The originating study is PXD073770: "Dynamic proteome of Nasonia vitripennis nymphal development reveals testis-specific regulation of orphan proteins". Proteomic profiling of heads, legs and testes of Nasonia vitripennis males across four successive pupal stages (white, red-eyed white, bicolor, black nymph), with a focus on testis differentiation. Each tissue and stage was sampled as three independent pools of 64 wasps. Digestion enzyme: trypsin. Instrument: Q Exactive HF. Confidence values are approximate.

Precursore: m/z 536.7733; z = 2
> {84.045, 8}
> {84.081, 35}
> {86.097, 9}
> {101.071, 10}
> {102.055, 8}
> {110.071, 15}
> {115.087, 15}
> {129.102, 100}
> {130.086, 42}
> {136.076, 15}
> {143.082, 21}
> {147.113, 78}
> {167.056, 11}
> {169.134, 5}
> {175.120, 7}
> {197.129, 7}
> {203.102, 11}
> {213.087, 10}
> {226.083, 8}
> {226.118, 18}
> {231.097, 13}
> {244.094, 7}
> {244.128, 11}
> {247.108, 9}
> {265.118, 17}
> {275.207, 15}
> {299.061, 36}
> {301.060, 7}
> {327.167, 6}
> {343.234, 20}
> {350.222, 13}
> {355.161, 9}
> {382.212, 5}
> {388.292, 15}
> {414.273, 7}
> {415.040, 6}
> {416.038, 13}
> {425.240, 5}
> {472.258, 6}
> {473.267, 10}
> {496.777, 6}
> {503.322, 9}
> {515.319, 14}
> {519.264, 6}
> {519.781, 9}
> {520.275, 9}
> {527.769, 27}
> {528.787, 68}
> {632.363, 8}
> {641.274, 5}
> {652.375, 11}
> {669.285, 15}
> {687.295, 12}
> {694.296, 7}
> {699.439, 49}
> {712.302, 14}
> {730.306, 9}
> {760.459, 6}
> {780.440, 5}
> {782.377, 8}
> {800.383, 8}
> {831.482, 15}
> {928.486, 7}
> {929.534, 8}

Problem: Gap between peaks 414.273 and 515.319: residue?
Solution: Gap of 101.046 observed, consistent with residue mass 101.048 for threonine (T).

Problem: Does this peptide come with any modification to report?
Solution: No, none.

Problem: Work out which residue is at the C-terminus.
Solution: Lysine, written K.

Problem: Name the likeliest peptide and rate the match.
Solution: EYQHTAPVK
Reliability: almost certain, 99%
Lower-ranked matches: none in contention

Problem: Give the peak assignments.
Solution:
immonium E-H2O	84.045
immonium K-NH3	84.081
immonium Q	101.071
a1	102.055
immonium H	110.071
y1-H2O	129.102
y1-NH3	130.086
immonium Y	136.076
y1	147.113
a2	265.118
y3	343.234
y7-NH3++	382.212
y4	414.273
y8++	472.258
y5	515.319
precursor-H2O++	527.769
b5-H2O	641.274
y6	652.375
b6-H2O	712.302
b6	730.306
y7	780.440
Likely interfering peptide: AATEPVVEKK, 2+, precursor 536.31. Ions: b2 143.082, b3 244.128, y2 275.207, y4 503.322, y6 699.439, y8 929.534